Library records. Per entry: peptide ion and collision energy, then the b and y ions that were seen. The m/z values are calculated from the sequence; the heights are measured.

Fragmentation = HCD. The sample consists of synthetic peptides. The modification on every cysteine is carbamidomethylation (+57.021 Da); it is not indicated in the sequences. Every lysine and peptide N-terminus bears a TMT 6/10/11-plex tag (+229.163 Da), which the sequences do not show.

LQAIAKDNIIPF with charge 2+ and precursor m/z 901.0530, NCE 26
263.14 (0.05) y2
343.25 (0.01) b1
542.37 (0.01) b6^2+
599.88 (0.06) b7^2+
655.43 (0.01) b4
656.90 (0.02) b8^2+
713.45 (0.16) b9^2+
769.99 (1.00) b10^2+
818.51 (0.02) b11^2+
1538.97 (0.01) b10

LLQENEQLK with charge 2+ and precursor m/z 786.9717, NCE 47
343.25 (1.00) b1
376.28 (0.38) y1
456.34 (0.42) b2
489.36 (0.16) y2
584.40 (0.26) b3
617.42 (0.07) y3
713.44 (0.13) b4
746.46 (0.03) y4
827.48 (0.09) b5
860.50 (0.03) y5
956.53 (0.07) b6
1084.58 (0.02) b7

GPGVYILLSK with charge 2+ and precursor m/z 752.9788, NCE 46
287.19 (0.62) b1
376.28 (0.33) y1
384.24 (0.06) b2
441.27 (0.65) b3
463.31 (0.46) y2
540.33 (1.00) b4
576.39 (0.28) y3
689.48 (0.24) y4
703.40 (1.00) b5
802.56 (0.08) y5
816.48 (0.42) b6
929.57 (0.17) b7
965.62 (0.06) y6
1042.65 (0.03) b8
1218.77 (0.01) y9

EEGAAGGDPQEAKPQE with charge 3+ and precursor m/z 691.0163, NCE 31
148.06 (0.03) y1
276.12 (0.04) y2
359.21 (0.02) b1
373.17 (0.63) y3
488.26 (0.02) b2
578.31 (0.23) y8^2+
616.31 (0.10) b4
687.35 (0.11) b5
730.43 (0.15) y4
744.37 (0.02) b6
801.47 (0.16) y5
849.94 (1.00) b13^2+
916.42 (0.65) b8
930.51 (0.12) y6
1155.62 (0.02) y8

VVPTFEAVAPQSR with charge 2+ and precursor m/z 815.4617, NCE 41
175.12 (0.16) y1
262.15 (0.04) y2
329.24 (1.00) b1
428.31 (0.36) b2
487.26 (0.19) y4
558.30 (0.11) y5
626.41 (0.07) b4
657.37 (0.05) y6
728.40 (0.18) y7
773.48 (0.05) b5
857.45 (0.04) y8
902.52 (0.07) b6
973.56 (0.07) b7
1004.52 (0.04) y9
1072.62 (0.02) b8
1105.56 (0.04) y10
1202.62 (0.23) y11
1301.68 (0.06) y12

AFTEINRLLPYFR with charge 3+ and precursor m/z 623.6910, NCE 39
175.12 (1.00) y1
291.66 (0.16) y4^2+
301.21 (0.21) b1
322.19 (0.10) y2
348.20 (0.02) y5^2+
448.28 (0.16) b2
482.79 (0.06) y7^2+
485.25 (0.06) y3
531.30 (0.59) b7^2+
539.81 (0.05) y8^2+
549.32 (0.21) b3
582.30 (0.87) y4
587.84 (0.36) b8^2+
596.35 (0.61) y9^2+
644.38 (0.64) b9^2+
660.87 (0.03) y10^2+
678.37 (0.69) b4
692.91 (0.16) b10^2+
695.39 (0.29) y5
711.40 (0.06) y11^2+
774.44 (0.41) b11^2+
784.93 (0.12) y12^2+
791.45 (0.18) b5
808.47 (0.27) y6
847.98 (0.19) b12^2+
905.49 (0.05) b6
1061.59 (0.08) b7
1174.68 (0.02) b8
1287.76 (0.01) b9

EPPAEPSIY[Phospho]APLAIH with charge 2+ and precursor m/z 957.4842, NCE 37
156.08 (1.00) y1
269.16 (0.22) y2
340.20 (0.15) y3
359.21 (0.41) b1
453.28 (0.01) y4
456.27 (0.08) b2
550.33 (0.14) y5
621.37 (0.03) y6
624.36 (0.15) b4
753.40 (0.63) b5
778.38 (0.02) y14^2+
850.45 (0.02) b6
864.40 (0.02) y7
937.48 (0.15) b7
1050.57 (0.07) b8
1161.57 (0.04) y10
1293.60 (0.05) b9
1364.63 (0.10) b10
1555.76 (0.01) y14
1574.77 (0.01) b12
1645.81 (0.02) b13

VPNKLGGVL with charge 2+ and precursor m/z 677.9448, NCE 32
231.17 (0.02) y2
329.24 (1.00) b1
449.30 (0.07) b4^2+
505.84 (0.13) b5^2+
513.83 (0.19) y8^2+
534.35 (0.07) b6^2+
540.33 (0.01) b3
562.86 (0.15) b7^2+
612.40 (0.35) b8^2+
815.56 (0.02) y6
929.60 (0.02) y7
1026.65 (0.62) y8

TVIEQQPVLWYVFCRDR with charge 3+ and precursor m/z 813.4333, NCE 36
175.12 (0.73) y1
290.15 (0.07) y2
331.22 (0.27) b1
430.29 (0.40) b2
543.37 (0.67) b3
601.28 (0.13) y8^2+
657.82 (0.13) y9^2+
672.41 (0.67) b4
755.88 (0.20) y11^2+
800.47 (0.53) b5
883.94 (0.20) y13^2+
928.53 (1.00) b6
948.46 (0.13) y14^2+
1005.01 (0.20) y15^2+
1015.48 (0.07) y7
1054.54 (0.27) y16^2+
1124.65 (0.20) b8
1132.59 (0.47) b16^2+
1201.56 (0.07) y8
1237.74 (0.20) b9

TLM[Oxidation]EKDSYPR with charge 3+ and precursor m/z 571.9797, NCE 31
175.12 (0.11) y1
272.17 (0.08) y2
331.22 (0.05) b1
435.24 (0.03) y3
444.30 (0.05) b2
497.78 (0.10) y6^2+
522.27 (1.00) y4
539.32 (0.03) b5^2+
562.30 (0.06) y7^2+
596.84 (0.89) b6^2+
635.82 (0.02) y8^2+
637.29 (0.02) y5
640.35 (0.14) b7^2+
692.36 (0.04) y9^2+
720.38 (0.03) b4
721.88 (0.29) b8^2+
770.41 (0.07) b9^2+